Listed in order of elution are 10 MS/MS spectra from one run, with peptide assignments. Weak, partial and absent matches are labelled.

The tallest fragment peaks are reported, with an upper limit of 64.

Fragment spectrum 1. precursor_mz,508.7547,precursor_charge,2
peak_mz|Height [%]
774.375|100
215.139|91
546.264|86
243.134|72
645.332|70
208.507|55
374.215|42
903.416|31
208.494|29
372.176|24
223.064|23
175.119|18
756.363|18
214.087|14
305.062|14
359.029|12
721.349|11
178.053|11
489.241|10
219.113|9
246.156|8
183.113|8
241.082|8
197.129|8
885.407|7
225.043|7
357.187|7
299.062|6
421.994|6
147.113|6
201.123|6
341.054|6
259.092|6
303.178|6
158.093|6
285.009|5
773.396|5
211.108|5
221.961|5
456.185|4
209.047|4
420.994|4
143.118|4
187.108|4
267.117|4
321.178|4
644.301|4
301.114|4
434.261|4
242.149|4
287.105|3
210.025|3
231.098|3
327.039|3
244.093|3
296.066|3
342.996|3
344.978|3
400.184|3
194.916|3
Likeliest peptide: LEEVGN[Deamidated]QAR
P(correct): 0.99
Peak identities: y(1) (175.119); y(2) (246.156); y(3) (374.215); y(4) (489.241); y(5) (546.264); y(6) (645.332); y(7) (774.375); y(8) (903.416); b(2) (243.134); b(3) (372.176); y(1)-NH3 (158.093); y(3)-NH3 (357.187); y(7)-H2O (756.363); y(8)-H2O (885.407); a(2) (215.139); int(EE-CO) (231.098); int(EE-H2O) (241.082); int(N[Deamidated]Q) (244.093); int(EE) (259.092); int(GN[Deamidated]Q) (301.114); int(VGN[Deamidated]Q) (400.184)

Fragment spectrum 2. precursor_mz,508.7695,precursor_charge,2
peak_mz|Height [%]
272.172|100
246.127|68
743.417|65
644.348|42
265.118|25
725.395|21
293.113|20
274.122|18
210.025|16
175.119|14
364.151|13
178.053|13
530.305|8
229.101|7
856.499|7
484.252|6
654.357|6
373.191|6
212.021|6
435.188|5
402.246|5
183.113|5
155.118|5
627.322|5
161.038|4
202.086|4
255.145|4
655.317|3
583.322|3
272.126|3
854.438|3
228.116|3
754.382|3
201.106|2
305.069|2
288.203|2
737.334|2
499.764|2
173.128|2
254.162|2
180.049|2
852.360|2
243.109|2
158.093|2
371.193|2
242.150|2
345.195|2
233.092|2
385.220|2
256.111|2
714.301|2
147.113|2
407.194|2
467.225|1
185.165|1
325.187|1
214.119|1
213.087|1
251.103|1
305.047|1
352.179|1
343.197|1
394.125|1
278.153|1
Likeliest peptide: C[Carbamidomethyl]LVNQNLR
P(correct): 0.99
Peak identities: y(1) (175.119); y(2) (288.203); y(3) (402.246); y(4) (530.305); y(5) (644.348); y(6) (743.417); y(7) (856.499); b(2) (274.122); b(3) (373.191); y(1)-NH3 (158.093); y(3)-NH3 (385.220); y(5)-NH3 (627.322); b(2)-H2O (256.111); a(2) (246.127); a(3) (345.195); precursor-H2O²⁺ (499.764); int(VN) (214.119); int(NQ) (243.109)

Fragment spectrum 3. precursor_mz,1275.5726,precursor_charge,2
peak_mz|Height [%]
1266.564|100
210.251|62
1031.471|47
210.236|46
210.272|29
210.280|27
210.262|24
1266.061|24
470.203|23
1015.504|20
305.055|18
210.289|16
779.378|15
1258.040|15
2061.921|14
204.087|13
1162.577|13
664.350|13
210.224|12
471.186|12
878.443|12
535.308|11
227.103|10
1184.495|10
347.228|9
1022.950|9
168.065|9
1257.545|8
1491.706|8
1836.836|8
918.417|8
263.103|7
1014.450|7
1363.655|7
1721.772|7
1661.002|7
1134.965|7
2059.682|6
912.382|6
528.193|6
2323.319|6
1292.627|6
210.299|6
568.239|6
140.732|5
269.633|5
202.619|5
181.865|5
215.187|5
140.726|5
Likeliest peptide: QPFDPENTEEAEFHVDESTTVK at M+1
P(correct): 0.99
Peak identities: y(3) (347.228); y(5) (535.308); y(6) (664.350); y(7) (779.378); y(8) (878.443); y(9) (1015.504); y(10) (1162.577); y(13) (1491.706); y(15) (1721.772); y(16)²⁺ (918.417); y(18) (2061.921); y(18)²⁺ (1031.471); y(18)-NH3²⁺ (1022.950); b(4)-H2O (470.203); b(4)-NH3 (471.186); b(5)-NH3 (568.239); precursor-H2O²⁺ (1266.061); precursor-NH3²⁺ (1266.564); int(PE) (227.103); int(FD) (263.103)

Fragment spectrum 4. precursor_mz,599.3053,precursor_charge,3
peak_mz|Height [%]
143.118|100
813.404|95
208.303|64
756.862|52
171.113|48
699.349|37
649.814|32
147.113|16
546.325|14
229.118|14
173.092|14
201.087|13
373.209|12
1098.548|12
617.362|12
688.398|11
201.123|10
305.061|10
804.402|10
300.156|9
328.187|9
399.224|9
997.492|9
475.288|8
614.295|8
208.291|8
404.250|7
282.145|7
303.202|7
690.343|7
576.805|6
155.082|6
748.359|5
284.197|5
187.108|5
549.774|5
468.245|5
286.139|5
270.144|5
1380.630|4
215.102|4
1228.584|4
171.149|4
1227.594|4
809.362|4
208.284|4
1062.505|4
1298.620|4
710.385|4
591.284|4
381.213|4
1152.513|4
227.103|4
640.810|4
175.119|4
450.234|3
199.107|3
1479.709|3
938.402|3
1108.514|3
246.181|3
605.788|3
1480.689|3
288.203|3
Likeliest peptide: AVLDVAETGTEAAAATGVK, carrying a sodium ion in place of a proton (+21.982 Da) at an undetermined site
P(correct): 0.90
Peak identities: y(1) (147.113); y(2) (246.181); y(3) (303.202); y(4) (404.250); y(5) (475.288); y(6) (546.325); y(7) (617.362); y(8) (688.398); y(11) (997.492); y(12) (1098.548); y(12)²⁺ (549.774); y(13) (1227.594); y(13)²⁺ (614.295); y(14) (1298.620); y(14)²⁺ (649.814); y(15)²⁺ (699.349); y(16)²⁺ (756.862); y(17)²⁺ (813.404); b(2) (171.113); b(3) (284.197); b(4) (399.224); b(11) (1108.514); y(13)-NH3²⁺ (605.788); y(14)-H2O²⁺ (640.810); y(15)-H2O²⁺ (690.343); y(17)-H2O²⁺ (804.402); b(4)-H2O (381.213); a(2) (143.118); int(AT-H2O) (155.082); int(AT) (173.092); int(DV-CO) (187.108); int(AE) (201.087); int(LD-CO) (201.123); int(DV) (215.102); int(LD) (229.118); int(VAE-H2O) (282.145); int(DVA) (286.139); int(VAE) (300.156); int(VLD) (328.187)

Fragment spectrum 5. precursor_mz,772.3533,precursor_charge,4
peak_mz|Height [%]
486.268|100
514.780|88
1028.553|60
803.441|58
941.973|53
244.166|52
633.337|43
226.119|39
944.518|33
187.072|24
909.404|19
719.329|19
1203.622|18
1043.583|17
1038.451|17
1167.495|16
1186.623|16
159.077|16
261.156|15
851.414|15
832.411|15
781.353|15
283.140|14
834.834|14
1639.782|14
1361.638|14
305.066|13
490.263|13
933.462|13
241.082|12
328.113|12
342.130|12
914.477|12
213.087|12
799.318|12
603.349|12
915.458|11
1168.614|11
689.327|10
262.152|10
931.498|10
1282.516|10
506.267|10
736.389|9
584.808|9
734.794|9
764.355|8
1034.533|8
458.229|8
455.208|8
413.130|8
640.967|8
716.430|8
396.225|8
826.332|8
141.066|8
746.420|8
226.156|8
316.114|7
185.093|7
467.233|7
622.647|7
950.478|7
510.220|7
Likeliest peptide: GELEHSQQEEDGEEAMVGTPQGLFPQGGK at M+2
P(correct): 0.99
Peak identities: y(3) (261.156); y(5) (486.268); y(6) (633.337); y(7) (746.420); y(8) (803.441); y(9) (931.498); y(10) (1028.553); y(10)²⁺ (514.780); y(12) (1186.623); b(2) (187.072); b(7) (781.353); b(8) (909.404); b(8)²⁺ (455.208); b(9) (1038.451); b(10) (1167.495); b(11) (1282.516); b(13)²⁺ (734.794); b(14)²⁺ (799.318); b(15)²⁺ (834.834); y(9)-NH3 (914.477); y(10)-NH3²⁺ (506.267); y(12)-H2O (1168.614); y(12)-H2O²⁺ (584.808); a(2) (159.077); int(PQ) (226.119); int(PQG) (283.140); int(GEE) (316.114); int(PQGL) (396.225)

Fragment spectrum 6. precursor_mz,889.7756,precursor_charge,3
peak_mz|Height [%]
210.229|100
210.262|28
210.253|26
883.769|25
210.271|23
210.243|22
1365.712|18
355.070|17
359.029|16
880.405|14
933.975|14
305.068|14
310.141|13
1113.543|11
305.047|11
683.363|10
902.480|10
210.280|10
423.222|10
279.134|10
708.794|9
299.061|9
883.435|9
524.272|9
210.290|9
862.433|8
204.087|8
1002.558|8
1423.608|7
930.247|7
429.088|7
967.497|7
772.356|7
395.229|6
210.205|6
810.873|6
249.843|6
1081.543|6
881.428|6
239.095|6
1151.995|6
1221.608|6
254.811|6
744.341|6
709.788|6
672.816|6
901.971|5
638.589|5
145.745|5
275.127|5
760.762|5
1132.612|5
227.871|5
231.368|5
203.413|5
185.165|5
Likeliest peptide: EPTLTEEPM[Oxidation]KEPHEIEEIVFPR at M+1
P(correct): 0.55
Peak identities: y(8) (1002.558); y(11) (1365.712); y(11)²⁺ (683.363); y(15)²⁺ (933.975); y(18)²⁺ (1113.543); y(15)-CH4SO²⁺ (901.971); y(18)-CH4SO²⁺ (1081.543); b(3)-H2O (310.141); b(4)-H2O (423.222); b(5)-H2O (524.272); b(15)-H2O²⁺ (880.405); precursor-H2O³⁺ (883.435); precursor-NH3³⁺ (883.769); y(15)-CH4SO²⁺ 13C (902.480)

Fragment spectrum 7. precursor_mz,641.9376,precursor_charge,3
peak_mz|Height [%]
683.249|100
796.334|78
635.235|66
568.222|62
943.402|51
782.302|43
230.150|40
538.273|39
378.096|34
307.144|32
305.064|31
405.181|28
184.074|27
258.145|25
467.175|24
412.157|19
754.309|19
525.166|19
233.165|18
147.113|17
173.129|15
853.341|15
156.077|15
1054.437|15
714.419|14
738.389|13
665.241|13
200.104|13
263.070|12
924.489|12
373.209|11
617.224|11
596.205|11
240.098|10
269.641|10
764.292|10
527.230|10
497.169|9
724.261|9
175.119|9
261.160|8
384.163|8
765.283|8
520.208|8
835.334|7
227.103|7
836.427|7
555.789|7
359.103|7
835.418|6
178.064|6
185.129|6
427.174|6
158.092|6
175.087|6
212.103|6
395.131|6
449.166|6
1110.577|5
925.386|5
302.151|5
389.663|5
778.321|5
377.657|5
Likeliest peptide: [Carbamidomethyl]-TVM[Oxidation]DDFAQFLDTC[Carbamidomethyl]C[Carbamidomethyl]K
P(correct): 0.75
Peak identities: y(1) (147.113); y(2) (307.144); y(3) (467.175); y(4) (568.222); y(5) (683.249); y(6) (796.334); y(7) (943.402); b(2) (258.145); b(3) (405.181); b(4) (520.208); b(5) (635.235); b(6) (782.302); b(7) (853.341); y(3)-H2O (449.166); y(5)-H2O (665.241); y(6)-H2O (778.321); y(6)-H2O²⁺ (389.663); y(7)-H2O (925.386); y(8)-NH3 (1054.437); y(8)-H2O²⁺ (527.230); b(5)-H2O (617.224); b(6)-H2O (764.292); b(7)-H2O (835.334); a(2) (230.150); a(6) (754.309); int(AQ) (200.104); int(FL-CO) (233.165); int(FL) (261.160); int(M[Oxidation]D) (263.070); int(M[Oxidation]DD) (378.096); int(M[Oxidation]DDF) (525.166)

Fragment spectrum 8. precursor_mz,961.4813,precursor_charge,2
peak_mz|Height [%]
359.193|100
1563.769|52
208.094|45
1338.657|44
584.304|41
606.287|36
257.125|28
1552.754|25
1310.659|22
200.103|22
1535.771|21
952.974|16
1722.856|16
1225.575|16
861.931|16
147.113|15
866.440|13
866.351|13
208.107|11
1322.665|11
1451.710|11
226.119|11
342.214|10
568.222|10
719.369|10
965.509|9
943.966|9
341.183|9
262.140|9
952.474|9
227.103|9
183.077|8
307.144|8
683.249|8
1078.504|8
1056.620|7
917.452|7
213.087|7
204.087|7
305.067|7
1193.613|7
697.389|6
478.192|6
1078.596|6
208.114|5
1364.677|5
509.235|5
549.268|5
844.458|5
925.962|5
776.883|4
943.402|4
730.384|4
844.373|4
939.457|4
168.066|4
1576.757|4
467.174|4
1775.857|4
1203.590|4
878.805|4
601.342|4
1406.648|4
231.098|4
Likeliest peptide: AQGLTEEDIVFLPQPDK plus a sodium ion in place of a proton (+21.982 Da), site not determined
P(correct): 0.90
Peak identities: y(1) (147.113); y(2) (262.140); y(3) (359.193); y(5) (584.304); y(6) (697.389); y(7) (844.458); y(9) (1056.620); y(10) (1193.613); y(11) (1322.665); y(12) (1451.710); y(13) (1552.754); y(13)²⁺ (776.883); y(15) (1722.856); y(15)²⁺ (861.931); y(16)²⁺ (925.962); b(2) (200.103); b(3) (257.125); b(8) (866.351); b(10) (1078.504); b(11) (1225.575); b(12) (1338.657); b(14) (1563.769); b(16) (1775.857); y(3)-H2O (341.183); y(16)-NH3²⁺ (917.452); b(2)-NH3 (183.077); a(12) (1310.659); a(14) (1535.771); precursor-H2O²⁺ (952.474); precursor-NH3²⁺ (952.974); int(PD) (213.087); int(PQ) (226.119); int(TE) (231.098)

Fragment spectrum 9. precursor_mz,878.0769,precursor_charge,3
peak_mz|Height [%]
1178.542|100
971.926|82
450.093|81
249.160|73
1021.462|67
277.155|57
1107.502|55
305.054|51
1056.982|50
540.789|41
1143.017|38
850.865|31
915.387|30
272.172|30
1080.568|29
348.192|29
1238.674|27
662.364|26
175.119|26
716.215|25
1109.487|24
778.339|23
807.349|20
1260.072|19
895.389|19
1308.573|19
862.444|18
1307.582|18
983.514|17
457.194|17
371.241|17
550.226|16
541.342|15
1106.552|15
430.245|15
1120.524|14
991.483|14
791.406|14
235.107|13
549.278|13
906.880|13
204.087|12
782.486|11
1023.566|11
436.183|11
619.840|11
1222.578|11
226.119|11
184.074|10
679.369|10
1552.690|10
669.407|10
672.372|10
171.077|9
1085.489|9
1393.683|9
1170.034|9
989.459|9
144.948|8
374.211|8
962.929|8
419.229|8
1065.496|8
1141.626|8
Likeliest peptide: LYAATAVIESPGGEMEEAELTSWR with a sodium ion in place of a proton (+21.982 Da) (unlocalised)
P(correct): 0.90
Peak identities: y(1) (175.119); y(4) (549.278); y(5) (662.364); y(6) (791.406); y(7) (862.444); y(8) (991.483); y(9) (1120.524); y(14)²⁺ (807.349); y(15)²⁺ (850.865); y(16)²⁺ (915.387); y(17)²⁺ (971.926); y(18)²⁺ (1021.462); y(19)²⁺ (1056.982); y(20)²⁺ (1107.502); y(21)²⁺ (1143.017); y(22)²⁺ (1178.542); y(23)²⁺ (1260.072); b(2) (277.155); b(3) (348.192); b(4) (419.229); y(16)-NH3²⁺ (906.880); y(17)-H2O²⁺ (962.929); y(22)-NH3²⁺ (1170.034); b(7)-H2O (672.372); a(2) (249.160); int(YA) (235.107)

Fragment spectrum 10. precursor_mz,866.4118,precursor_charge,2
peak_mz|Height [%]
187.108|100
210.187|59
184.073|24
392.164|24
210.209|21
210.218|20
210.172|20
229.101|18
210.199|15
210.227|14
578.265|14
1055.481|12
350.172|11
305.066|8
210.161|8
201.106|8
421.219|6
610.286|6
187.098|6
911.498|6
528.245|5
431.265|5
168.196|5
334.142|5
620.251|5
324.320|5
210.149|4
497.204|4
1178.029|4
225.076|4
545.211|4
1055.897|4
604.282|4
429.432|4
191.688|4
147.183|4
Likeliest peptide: YDAFLVTNMVPMYPA
P(correct): 0.90
Peak identities: y(2) (187.108); y(3) (350.172); y(5) (578.265); b(4) (497.204); b(5) (610.286); b(9) (1055.481); int(DAF) (334.142); int(PMY) (392.164); int(AFLV) (431.265)

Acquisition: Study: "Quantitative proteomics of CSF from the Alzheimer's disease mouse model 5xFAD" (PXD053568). The sample is from Mus musculus. The study tests how amyloid pathology in the 5xFAD Alzheimer's disease mouse model changes the cerebrospinal fluid proteome, using an improved CSF collection method. CSF from 7-month-old 5xFAD mice and wild-type littermates (n = 5 each) was analysed by label-free LC-MS/MS with both data-dependent and data-independent acquisition. Conditions of this sample: material: cerebrospinal fluid. Protease for the digest: trypsin. MS/MS on Q Exactive HF, fragmentation by HCD.